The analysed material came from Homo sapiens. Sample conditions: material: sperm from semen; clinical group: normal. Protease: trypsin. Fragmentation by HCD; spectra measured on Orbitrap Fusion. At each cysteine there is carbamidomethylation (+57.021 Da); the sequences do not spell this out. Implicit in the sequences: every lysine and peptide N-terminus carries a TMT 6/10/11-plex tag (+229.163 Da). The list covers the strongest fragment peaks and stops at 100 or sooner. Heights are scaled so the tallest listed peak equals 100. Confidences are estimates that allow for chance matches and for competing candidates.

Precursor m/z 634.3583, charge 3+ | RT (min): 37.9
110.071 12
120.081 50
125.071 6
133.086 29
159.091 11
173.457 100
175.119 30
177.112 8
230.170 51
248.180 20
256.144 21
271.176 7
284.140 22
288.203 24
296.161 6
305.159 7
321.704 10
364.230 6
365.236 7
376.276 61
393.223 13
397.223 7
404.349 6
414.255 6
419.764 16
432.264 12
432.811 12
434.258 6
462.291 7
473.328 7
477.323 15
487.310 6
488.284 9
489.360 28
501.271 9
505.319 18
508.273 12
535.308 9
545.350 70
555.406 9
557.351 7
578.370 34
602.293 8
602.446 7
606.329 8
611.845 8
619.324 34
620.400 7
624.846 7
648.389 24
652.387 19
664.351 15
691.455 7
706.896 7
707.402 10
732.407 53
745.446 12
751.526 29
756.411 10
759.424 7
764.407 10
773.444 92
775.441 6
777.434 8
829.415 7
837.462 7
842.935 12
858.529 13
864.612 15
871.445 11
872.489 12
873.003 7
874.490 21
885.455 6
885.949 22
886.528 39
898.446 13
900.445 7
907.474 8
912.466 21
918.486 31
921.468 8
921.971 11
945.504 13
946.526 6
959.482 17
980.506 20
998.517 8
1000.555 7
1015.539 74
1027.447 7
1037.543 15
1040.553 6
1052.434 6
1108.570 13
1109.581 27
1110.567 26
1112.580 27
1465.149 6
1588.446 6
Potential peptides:
- TTLPMLPWLMAEIR [0.99]
Monoisotopic mass: 1900.0517 Da
Backbone bonds with an ion: 10 of 13
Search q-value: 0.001
Protein's organism: Homo sapiens
Measured neutral mass: 1900.053 Da
Order not shown by the fragments: T1-T2, P4-M5, A11-E12
Annotation: y1 = 175.119; y2 = 288.203; y4 = 488.284; y5 = 619.324; y6 = 732.407; y7 = 918.486; y8 = 1015.539; y8++ = 508.273; b2 = 432.264; b3 = 545.350; b5 = 773.444; b6 = 886.528; y2-NH3 = 271.176; y5-NH3 = 602.293; y8-NH3 = 998.517; b2-H2O = 414.255; a6 = 858.529; internal LPW = 397.223; imm. W = 159.091; tag ion = 230.170
Further peaks fit a co-eluting peptide: GFTIPEAFR (2+, m/z 633.86): y3 = 393.223; b2 = 434.258; b3 = 535.308; b4 = 648.389; b5 = 745.446; b6 = 874.490